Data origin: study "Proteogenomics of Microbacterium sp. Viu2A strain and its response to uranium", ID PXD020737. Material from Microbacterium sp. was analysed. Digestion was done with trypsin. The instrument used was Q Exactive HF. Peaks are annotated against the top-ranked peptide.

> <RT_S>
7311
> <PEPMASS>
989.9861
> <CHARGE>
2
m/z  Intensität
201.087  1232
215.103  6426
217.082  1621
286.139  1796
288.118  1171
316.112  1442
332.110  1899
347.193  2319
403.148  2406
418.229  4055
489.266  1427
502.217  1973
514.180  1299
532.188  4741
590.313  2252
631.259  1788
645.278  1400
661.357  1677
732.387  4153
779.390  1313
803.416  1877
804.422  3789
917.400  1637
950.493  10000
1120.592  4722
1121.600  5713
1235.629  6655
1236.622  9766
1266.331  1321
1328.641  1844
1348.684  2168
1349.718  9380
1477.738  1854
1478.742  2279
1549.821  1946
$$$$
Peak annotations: 347.193 [y3] | 418.229 [y4] | 489.266 [y5] | 590.313 [y6] | 661.357 [y7] | 732.387 [y8] | 803.416 [y9] | 950.493 [y10] | 1120.592 [y12] | 1235.629 [y13] | 1477.738 [y15] | 215.103 [b2] | 502.217 [b5] | 631.259 [b6] | 201.087 [internal AE] | 217.082 [internal DT] | 286.139 [internal LDG] | 288.118 [internal TDA] | 316.112 [internal DAE] | 332.110 [internal DTD] | 403.148 [internal DTDA] | 1121.600 [y12 13C] | 1236.622 [y13 13C] | 1478.742 [y15 13C]
Candidate: VDTDAELDGIFAAATAAAEK, 0.99
Mods: none
Theoretical neutral mass: 1977.9531 Da
Error: +2.3 ppm
Share of listed intensity explained: 72%
Bond coverage: 13 of 19
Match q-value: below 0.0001